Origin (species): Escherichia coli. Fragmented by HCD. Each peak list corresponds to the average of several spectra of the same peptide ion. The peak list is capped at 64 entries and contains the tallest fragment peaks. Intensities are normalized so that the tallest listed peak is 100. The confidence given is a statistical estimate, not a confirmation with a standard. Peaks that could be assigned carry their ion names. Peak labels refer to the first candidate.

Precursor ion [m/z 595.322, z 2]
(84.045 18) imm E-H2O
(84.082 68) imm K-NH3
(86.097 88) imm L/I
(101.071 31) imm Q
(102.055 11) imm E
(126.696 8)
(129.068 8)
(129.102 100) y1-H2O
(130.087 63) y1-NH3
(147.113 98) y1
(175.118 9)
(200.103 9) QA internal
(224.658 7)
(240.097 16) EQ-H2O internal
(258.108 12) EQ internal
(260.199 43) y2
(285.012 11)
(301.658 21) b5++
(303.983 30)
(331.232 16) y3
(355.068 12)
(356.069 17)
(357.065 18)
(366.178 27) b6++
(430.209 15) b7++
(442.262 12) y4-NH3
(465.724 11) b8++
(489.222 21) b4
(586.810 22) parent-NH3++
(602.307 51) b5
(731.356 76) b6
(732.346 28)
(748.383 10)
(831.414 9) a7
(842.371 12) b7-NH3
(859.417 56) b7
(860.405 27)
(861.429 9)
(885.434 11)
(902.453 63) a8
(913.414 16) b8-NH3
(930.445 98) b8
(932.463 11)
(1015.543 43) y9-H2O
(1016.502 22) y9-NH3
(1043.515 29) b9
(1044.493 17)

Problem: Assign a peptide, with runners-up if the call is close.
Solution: RMNSIEQALK [99%]

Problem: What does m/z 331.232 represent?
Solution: m/z 331.232, ion y3, the last 3 residues (ALK), charge 1+.

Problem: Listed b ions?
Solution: b4, b5, b6, b7, b8 and b9.